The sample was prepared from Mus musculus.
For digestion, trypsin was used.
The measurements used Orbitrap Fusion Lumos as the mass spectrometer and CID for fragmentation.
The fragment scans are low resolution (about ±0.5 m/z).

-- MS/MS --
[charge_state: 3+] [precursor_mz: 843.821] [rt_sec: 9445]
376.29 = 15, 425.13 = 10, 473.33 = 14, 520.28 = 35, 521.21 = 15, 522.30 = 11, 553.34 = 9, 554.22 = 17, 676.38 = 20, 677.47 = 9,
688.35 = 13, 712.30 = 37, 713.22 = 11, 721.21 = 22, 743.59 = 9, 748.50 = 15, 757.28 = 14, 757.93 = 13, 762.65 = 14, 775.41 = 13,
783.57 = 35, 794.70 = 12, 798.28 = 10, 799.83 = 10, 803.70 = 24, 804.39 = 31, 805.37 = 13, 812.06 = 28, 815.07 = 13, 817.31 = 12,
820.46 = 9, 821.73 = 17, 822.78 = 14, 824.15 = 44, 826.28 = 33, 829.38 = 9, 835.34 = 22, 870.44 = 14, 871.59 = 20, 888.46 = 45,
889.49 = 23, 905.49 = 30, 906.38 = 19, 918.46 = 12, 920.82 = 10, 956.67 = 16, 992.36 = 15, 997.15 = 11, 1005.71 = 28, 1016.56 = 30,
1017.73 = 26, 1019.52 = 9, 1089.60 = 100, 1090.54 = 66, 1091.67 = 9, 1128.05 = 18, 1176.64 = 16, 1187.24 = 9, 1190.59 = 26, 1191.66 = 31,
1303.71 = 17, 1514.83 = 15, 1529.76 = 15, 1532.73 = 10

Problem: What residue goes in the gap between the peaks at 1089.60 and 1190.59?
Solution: The residue mass of threonine (T) is 101.05, which matches the gap of 100.99.

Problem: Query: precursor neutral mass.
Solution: 2528.441 Da, from (m/z − 1.00728) × 3.

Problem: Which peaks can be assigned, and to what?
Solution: 376.29 y_1 +K[TMT6plex], 520.28 y_3 +GS, 676.38 y_5 +GV, 804.39 y_7 +GA, 905.49 y_8 +T, 1089.60 y_10 +PS, 1190.59 y_11 +T, 1303.71 y_12 +L, 757.28 y_14^2+ +PI, 1016.56 b_7, 721.21 b_11^2+, 1005.71 b_18^2+, 888.46 y_8-NH3, 748.50 y_14-H2O^2+, 1191.66 y_20-H2O^2+, 918.46 b_16-H2O^2+, 521.21 y_3 iso1, 677.47 y_5 iso1, 805.37 y_7 iso1, 889.49 y_8-NH3 iso1, 906.38 y_8 iso1, 1090.54 y_10 iso1

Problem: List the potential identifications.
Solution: EELSSLK[TMT6plex]PILTPSTGAGVGSK[TMT6plex], 0.99

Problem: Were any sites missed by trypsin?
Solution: Count: 0.

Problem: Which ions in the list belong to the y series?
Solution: y1, y3, y5, y7, y8, y10, y11, y12 and y14.

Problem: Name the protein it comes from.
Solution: Collagen alpha-3(VI) chain (Col6a3, E9PWQ3), residues 1208 to 1228.